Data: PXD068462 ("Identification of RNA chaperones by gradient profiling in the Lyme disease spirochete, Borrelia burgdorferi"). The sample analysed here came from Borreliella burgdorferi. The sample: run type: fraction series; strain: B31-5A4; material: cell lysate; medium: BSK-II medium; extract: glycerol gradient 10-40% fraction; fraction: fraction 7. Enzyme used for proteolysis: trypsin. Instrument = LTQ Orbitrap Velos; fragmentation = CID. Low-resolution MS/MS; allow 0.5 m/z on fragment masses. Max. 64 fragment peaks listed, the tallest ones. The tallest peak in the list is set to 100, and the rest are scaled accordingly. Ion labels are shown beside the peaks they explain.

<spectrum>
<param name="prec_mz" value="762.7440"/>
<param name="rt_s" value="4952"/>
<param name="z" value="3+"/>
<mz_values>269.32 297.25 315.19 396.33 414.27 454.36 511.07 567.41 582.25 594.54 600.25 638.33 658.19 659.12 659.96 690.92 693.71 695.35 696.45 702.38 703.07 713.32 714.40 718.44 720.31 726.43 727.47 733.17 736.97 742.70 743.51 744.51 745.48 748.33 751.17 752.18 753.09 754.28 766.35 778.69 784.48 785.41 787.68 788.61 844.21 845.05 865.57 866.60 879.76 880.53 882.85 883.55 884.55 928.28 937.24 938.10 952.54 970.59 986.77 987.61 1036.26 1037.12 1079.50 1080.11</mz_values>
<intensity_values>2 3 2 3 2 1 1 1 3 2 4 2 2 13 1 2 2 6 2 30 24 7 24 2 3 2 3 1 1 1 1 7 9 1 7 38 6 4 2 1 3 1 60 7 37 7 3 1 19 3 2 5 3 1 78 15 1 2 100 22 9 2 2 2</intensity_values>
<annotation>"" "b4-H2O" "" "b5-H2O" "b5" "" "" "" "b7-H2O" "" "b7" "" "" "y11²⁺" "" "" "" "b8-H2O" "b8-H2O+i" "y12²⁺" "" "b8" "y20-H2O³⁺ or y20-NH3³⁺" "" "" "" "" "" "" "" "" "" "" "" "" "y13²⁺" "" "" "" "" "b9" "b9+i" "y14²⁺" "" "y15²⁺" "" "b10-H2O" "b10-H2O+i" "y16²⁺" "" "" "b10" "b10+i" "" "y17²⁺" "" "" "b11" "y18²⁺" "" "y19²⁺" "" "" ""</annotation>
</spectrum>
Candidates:
1. AGSVVDAIAVSEDDEILLVSKR	confident
Mods: none
Molecular formula: C98H168N26O36
Monoisotopic mass: 2285.2115 Da
Precursor error: -0.6 ppm
Explained intensity: 74%
Bonds covered: 9 of 21
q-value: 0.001
Precursor neutral mass: 2285.210 Da